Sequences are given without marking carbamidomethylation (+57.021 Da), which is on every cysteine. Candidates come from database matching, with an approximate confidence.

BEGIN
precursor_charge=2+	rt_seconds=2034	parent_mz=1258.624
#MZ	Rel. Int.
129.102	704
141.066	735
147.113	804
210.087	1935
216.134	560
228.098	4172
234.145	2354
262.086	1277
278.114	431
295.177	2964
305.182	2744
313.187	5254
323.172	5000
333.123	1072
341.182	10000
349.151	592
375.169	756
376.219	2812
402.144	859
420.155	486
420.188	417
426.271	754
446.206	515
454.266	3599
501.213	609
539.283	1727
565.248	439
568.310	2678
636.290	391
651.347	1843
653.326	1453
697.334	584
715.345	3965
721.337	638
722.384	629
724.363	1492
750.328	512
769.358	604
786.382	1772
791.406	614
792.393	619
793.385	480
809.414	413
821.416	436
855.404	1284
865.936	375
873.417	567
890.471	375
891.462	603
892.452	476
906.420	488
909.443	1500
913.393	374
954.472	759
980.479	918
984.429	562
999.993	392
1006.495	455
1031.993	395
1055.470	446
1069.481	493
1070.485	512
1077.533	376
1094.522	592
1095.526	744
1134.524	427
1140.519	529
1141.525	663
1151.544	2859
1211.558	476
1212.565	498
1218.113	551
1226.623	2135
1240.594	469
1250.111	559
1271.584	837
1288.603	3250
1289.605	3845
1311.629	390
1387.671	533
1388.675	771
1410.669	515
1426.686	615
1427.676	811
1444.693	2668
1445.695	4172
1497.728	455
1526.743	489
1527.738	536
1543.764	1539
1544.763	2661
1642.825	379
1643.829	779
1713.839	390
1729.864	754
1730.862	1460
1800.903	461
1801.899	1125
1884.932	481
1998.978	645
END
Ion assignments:
1445.70 → y15 isotope
1289.61 → y13 isotope
1288.60 → y13
1151.54 → y12
376.22 → y4
305.18 → y3
1444.69 → y15
1544.76 → y16 isotope
234.15 → y2
539.28 → y5
1543.76 → y16
909.44 → y9
724.36 → y7
1730.86 → y18 isotope
653.33 → y6
980.48 → y10
1271.58 → y13-NH3
1427.68 → y15-NH3
147.11 → y1
1388.68 → y14 isotope
1729.86 → y18
1095.53 → y11 isotope
129.10 → y1-H2O
1426.69 → y15-H2O
349.15 → int. ANY
1094.52 → y11
216.13 → y2-H2O
1250.11 → parent-NH3++
1527.74 → y16-NH3 isotope
1387.67 → y14
1526.74 → y16-NH3
1800.90 → y19
1134.52 → y12-NH3
420.19 → int. ANYA
1642.83 → y17
Peptide call: (carb)-GGSIINMASVVGVHGNAGQANYAASK
Match probability: 70%
Alternative assignments: something else - 30%

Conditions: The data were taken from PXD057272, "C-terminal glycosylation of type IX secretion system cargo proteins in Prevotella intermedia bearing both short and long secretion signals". Organism: Prevotella intermedia ATCC 25611 = DSM 20706. Sample conditions: strain: ATCC 25611; medium: brain-heart infusion and tryptic soy broth with hemin, vitamin K and cysteine; time: 24 h growth. Protein digestion was performed with trypsin. Run on Orbitrap Fusion Lumos.